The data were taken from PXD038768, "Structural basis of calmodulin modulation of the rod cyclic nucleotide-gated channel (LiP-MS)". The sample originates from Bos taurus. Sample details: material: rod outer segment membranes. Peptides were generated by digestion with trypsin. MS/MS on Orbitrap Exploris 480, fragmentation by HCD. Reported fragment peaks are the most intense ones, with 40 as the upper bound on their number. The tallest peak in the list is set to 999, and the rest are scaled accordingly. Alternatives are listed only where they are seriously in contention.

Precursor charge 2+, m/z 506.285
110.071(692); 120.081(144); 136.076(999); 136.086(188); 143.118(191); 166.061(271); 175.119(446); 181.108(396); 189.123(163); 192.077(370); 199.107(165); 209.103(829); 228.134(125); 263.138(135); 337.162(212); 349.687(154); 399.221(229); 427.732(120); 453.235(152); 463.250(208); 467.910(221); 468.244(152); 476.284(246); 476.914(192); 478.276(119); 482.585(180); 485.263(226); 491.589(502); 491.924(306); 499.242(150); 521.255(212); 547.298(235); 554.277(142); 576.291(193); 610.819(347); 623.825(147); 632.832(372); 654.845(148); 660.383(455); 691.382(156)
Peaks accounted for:
  189.123 y2 +AV
  337.162 b4
  547.298 b6 +PI
  660.383 b7 +L
  110.071 immonium H
  136.076 immonium Y
Call: GHAAPILYAV - medium
Neutral mass: 1010.555 Da